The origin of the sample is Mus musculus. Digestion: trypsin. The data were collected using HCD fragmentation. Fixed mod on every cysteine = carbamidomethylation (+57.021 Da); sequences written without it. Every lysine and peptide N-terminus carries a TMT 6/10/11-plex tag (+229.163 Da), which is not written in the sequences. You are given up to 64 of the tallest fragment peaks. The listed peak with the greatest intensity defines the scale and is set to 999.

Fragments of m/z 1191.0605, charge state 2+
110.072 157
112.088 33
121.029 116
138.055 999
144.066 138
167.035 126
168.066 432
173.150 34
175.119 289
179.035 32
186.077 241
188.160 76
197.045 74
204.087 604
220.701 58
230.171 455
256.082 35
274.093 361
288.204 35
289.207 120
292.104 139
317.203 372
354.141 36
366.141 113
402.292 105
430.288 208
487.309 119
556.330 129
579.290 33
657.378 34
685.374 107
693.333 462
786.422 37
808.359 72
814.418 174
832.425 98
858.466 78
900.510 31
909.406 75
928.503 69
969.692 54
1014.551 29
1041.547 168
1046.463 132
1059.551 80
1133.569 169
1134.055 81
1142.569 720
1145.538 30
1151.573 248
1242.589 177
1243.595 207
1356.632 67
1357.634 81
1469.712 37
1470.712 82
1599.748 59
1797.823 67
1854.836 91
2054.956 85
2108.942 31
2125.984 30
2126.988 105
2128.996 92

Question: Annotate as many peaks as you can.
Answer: 175.119 y1 +R | 579.290 y4 +FQE | 693.333 y5 +N | 808.359 y6 +D | 909.406 y7 +T | 1046.463 y8 +H | 1145.538 y9 +V | 1242.589 y10 +P | 1356.632 y11 +N | 1469.712 y12 +I | 317.203 b1 +S | 430.288 b2 +L | 487.309 b3 +G | 556.330 b4-H3PO4 | 685.374 b5-H3PO4 | 814.418 b6-H3PO4 | 1041.547 b8-H3PO4 | 289.207 a1 | 402.292 a2 | 354.141 internal HTD | 110.072 immonium H | 112.088 immonium R-NH3 | 230.171 cleaved tag | 1243.595 y10 M+1 | 1357.634 y11 M+1

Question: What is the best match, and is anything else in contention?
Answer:
1) SLGS[Phospho]EEINPVHTDNFQER (confidence 99%)

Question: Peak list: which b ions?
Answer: b1, b2 and b3.

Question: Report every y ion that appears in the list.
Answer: y1, y4, y5, y6, y7, y8, y9, y10, y11 and y12.